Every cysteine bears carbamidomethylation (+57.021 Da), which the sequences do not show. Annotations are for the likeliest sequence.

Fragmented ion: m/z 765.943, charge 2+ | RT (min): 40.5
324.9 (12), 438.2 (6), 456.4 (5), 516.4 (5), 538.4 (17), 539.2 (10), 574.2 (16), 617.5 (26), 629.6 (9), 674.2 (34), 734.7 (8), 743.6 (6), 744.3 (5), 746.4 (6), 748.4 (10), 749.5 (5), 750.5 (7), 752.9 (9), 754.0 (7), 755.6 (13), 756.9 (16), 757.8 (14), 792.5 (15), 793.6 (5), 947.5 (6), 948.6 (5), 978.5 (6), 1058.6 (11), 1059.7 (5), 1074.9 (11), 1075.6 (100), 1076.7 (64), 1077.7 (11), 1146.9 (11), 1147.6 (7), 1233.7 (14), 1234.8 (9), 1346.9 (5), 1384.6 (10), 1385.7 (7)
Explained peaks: y4 516.4 | y5 629.6 | y6 792.5 | y7 978.5 | y8 1075.6 | y8^2+ 538.4 | y9 1146.9 | y9^2+ 574.2 | y10 1233.7 | y10^2+ 617.5 | y11 1346.9 | y11^2+ 674.2 | b5 456.4 | b12 1384.6 | y8-NH3 1058.6 | b5-H2O 438.2 | precursor-H2O^2+ 756.9 | y6 iso1 793.6 | y8-NH3 iso1 1059.7 | y8 iso1 1076.7 | y10 iso1 1234.8 | b12 iso1 1385.7
Sequences that fit: {"ALLSAPWYLNRVK": "very high, 99%"}
Modified residues: none
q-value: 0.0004
Protein: Beta-hexosaminidase subunit alpha (Hexa, P29416)
Position in protein: 413-425
Order not shown by the fragments: A1-L2, N10-V12

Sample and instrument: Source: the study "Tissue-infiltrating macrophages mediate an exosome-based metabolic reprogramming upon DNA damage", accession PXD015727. The sample derives from Mus musculus. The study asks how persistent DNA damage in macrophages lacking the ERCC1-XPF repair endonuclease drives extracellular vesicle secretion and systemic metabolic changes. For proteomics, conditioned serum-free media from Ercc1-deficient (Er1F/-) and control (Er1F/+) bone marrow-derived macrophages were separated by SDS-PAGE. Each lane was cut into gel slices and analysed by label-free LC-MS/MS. Experimental condition: run type: fraction series; material: bone marrow-derived macrophage conditioned medium; medium: serum-free medium; time: 24 hours culture; extract: SDS-PAGE gel slices, in-gel trypsin digest. Enzyme used for proteolysis: trypsin. Instrument for these spectra: LTQ Orbitrap. The fragment scans are low resolution (about ±0.5 m/z).